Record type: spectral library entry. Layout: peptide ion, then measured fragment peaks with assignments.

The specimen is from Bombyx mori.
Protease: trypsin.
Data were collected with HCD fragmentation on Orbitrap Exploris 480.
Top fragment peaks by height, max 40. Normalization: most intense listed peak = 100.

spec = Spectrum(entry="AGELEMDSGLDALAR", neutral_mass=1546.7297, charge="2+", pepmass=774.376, mz=np.array([159.0927, 173.1295, 175.1201, 187.0726, 188.1045, 197.1296, 199.1822, 201.1244, 212.1043, 215.1398, 216.0983, 233.1668, 242.1524, 243.1350, 246.1579, 258.1101, 261.1600, 281.1255, 300.1570, 325.1890, 342.1281, 371.1980, 387.1510, 430.2799, 500.2361, 545.3082, 599.2781, 675.3330, 715.4174, 756.3903, 757.3605, 802.4457, 852.3721, 917.4745, 988.4879, 1048.5171, 1101.5751, 1159.5544, 1177.5616, 1290.6458]), intensity=np.array([19, 10, 44, 19, 13, 12, 10, 13, 10, 18, 13, 14, 10, 32, 27, 75, 13, 12, 17, 9, 9, 15, 9, 36, 10, 14, 11, 11, 25, 24, 10, 70, 15, 79, 12, 100, 9, 13, 71, 15]), annotation=["", "", "y1", "internal GE", "", "", "", "", "", "internal EL-CO", "", "", "", "internal EL", "y2", "b3", "", "", "internal GEL", "", "", "b4", "", "y4", "b5", "y5", "", "", "y7", "", "", "y8", "", "y9", "", "y10", "", "y11-H2O", "y11", "y12"])
Match probability: 99%

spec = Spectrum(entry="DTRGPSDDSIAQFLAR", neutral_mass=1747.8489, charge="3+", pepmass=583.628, mz=np.array([153.0672, 162.0926, 165.0558, 171.1141, 175.1202, 182.0828, 185.1659, 200.1049, 217.0988, 218.1518, 232.1420, 233.1669, 246.1578, 262.1206, 287.1040, 300.1720, 332.1120, 340.1272, 345.2292, 359.2430, 458.3138, 506.3131, 617.3472, 628.4167, 634.3718, 664.4128, 680.3636, 696.3511, 705.4099, 729.3202, 742.4645, 779.4356, 818.4883, 844.3458, 845.3680, 850.4730, 875.4312, 905.5306, 913.3701, 931.3818]), intensity=np.array([22, 24, 15, 66, 46, 26, 11, 15, 13, 13, 16, 15, 16, 23, 11, 14, 18, 13, 12, 15, 19, 42, 13, 23, 52, 12, 15, 47, 100, 22, 31, 20, 12, 36, 17, 99, 14, 45, 37, 62]), annotation=["", "", "", "", "y1", "", "", "internal AQ", "", "", "", "", "y2", "", "", "", "", "", "", "y3", "", "y4", "y5-NH3", "", "y5", "", "", "", "y6", "b7", "", "", "y7", "b8", "", "", "", "y8", "b9-H2O", "b9"])
Match probability: 99%

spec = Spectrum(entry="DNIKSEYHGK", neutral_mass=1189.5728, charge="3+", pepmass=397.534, mz=np.array([129.1031, 130.0872, 133.9865, 136.0766, 147.1140, 169.0984, 175.1197, 185.0572, 187.1088, 199.1822, 204.1367, 213.1004, 215.1405, 230.0789, 234.1472, 243.1366, 251.1523, 283.1436, 301.9056, 315.8842, 341.1962, 348.2219, 357.2283, 361.8716, 364.7107, 379.8833, 380.1967, 388.6889, 438.2153, 446.1458, 475.2634, 504.2636, 517.1890, 535.1979, 552.2511, 579.3019, 630.3375, 694.3283, 696.3030, 720.3378]), intensity=np.array([100, 39, 41, 30, 54, 8, 31, 12, 7, 13, 11, 10, 13, 10, 12, 9, 11, 8, 15, 32, 10, 16, 7, 25, 7, 11, 8, 9, 7, 7, 7, 7, 9, 7, 8, 11, 16, 14, 11, 23]), annotation=["y1-H2O", "y1-NH3", "", "Y immonium", "y1", "", "", "", "y2-NH3", "", "y2", "", "", "b2", "", "", "", "", "", "", "y3", "", "", "", "", "", "", "", "", "", "", "y4", "", "", "", "", "", "", "", "y6"])
Match probability: 99%

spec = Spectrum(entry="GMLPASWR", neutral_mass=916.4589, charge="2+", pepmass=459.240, mz=np.array([101.0717, 110.0721, 113.0717, 120.0816, 128.1079, 129.1030, 130.0872, 136.0766, 141.1033, 147.1139, 157.0773, 159.0932, 161.0755, 169.0985, 171.1136, 175.1202, 183.1501, 189.0706, 248.1630, 249.1617, 256.1307, 274.1217, 302.1548, 304.1465, 308.6659, 332.1417, 344.1740, 345.2169, 361.2003, 431.2053, 445.2263, 448.2335, 462.2529, 519.2715, 545.2914, 573.2853, 598.3149, 599.2996, 616.3245, 729.4088]), intensity=np.array([2, 3, 26, 14, 4, 11, 6, 10, 7, 8, 3, 3, 27, 6, 3, 12, 2, 30, 3, 8, 3, 3, 2, 9, 31, 10, 3, 6, 3, 2, 8, 14, 3, 22, 2, 11, 2, 7, 100, 10]), annotation=["", "", "", "", "", "", "", "", "internal PA-CO", "", "", "W immonium", "a2", "internal PA", "", "y1", "", "b2", "", "", "internal PAS", "internal SW", "b3", "", "y5++", "", "y2-NH3", "", "y2", "y3-NH3", "", "y3", "", "y4", "", "", "y5-H2O", "y5-NH3", "y5", "y6"])
Match probability: 99%